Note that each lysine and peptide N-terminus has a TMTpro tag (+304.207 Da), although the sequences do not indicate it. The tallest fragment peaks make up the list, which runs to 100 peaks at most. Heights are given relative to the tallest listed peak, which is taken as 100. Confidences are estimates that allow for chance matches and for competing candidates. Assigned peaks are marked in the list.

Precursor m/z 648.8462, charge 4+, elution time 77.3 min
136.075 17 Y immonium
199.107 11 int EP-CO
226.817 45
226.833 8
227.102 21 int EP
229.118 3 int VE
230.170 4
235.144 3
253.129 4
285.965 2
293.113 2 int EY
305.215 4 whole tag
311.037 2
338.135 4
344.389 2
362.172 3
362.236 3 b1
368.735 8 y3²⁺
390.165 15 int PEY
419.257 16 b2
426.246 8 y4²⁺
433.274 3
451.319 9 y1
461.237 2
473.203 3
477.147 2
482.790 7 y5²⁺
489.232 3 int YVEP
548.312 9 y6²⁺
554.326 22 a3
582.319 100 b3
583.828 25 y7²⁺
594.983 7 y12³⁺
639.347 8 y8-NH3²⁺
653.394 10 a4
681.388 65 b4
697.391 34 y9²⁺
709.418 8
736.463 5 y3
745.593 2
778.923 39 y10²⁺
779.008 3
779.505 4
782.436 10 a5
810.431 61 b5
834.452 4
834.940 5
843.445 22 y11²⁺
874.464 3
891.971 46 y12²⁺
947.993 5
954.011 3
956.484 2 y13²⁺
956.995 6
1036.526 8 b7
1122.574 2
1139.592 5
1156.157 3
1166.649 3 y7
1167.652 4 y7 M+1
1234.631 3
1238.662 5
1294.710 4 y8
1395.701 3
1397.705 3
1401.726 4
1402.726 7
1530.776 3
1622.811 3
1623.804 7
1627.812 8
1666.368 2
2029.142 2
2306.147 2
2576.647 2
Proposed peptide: GGYVEPEYVQAMLDREK
How sure: 99%
Could also be: none
Modified residues: only the fixed ones | Theoretical neutral mass: 2591.3551 Da | Explained intensity: 76% | Order taken from the database: R15-E16

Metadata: The digesting enzyme was trypsin. The measurements were made on Orbitrap Fusion Lumos.